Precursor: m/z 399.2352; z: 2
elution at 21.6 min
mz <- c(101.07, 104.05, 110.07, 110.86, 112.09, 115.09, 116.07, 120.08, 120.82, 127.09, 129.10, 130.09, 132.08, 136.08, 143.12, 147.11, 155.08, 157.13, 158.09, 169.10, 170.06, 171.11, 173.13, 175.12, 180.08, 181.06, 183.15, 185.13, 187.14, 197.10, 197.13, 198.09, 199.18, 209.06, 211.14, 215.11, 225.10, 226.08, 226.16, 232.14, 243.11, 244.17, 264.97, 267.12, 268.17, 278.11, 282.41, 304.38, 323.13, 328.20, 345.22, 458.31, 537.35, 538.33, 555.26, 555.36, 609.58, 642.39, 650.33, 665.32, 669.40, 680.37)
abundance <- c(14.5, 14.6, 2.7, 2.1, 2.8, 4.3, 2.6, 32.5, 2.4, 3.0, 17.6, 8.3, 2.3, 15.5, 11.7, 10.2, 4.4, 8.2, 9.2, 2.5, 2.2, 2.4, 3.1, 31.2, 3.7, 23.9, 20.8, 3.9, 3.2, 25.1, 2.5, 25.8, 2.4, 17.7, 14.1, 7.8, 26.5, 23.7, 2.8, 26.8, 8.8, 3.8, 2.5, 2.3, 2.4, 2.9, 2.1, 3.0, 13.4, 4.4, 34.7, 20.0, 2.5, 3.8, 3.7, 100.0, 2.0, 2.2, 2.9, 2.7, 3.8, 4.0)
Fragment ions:
mz,ion
101.07,a(1)
112.09,immonium R-17
143.12,int(LG-28)
158.09,y(1)-17
171.11,int(LG)
175.12,y(1)
183.15,int(PL-28)
211.14,int(PL)
215.11,a(2)
225.10,b(2)-18
226.08,b(2)-17
232.14,y(2)
243.11,b(2)
323.13,b(3)-17
328.20,y(3)-17
345.22,y(3)
458.31,y(4)
538.33,y(5)-17
555.36,y(5)
Peptide: QNPLLGR 99%
Chemical formula: C34H60N12O10 | Precursor error: +0.4 ppm | Share of listed intensity explained: 56% | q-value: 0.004

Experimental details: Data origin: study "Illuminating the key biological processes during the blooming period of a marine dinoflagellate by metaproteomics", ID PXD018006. The sample analysed here came from Prorocentrum donghaiense. Protein digestion was performed with trypsin. Recorded with HCD fragmentation (instrument: Q Exactive HF).